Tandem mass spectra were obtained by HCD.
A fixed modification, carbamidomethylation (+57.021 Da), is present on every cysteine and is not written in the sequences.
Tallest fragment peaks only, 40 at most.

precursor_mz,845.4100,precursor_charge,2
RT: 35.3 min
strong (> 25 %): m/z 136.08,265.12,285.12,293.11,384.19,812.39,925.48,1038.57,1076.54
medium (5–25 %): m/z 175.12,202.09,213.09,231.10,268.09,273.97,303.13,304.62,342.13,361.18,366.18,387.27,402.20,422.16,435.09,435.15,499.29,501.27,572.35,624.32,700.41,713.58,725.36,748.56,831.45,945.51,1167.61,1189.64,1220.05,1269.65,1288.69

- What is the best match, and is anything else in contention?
  1. YEETELISTTANYR | very strong, 99%

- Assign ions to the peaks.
    175.12 y1
  624.32 y5
  725.36 y6
  812.39 y7
  925.48 y8
  1038.57 y9
  1167.61 y10
  293.11 b2
  422.16 b3
  265.12 a2
  213.09 internal ET-H2O
  231.10 internal ET
  136.08 imm Y

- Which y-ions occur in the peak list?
  y1, y5, y6, y7, y8, y9 and y10.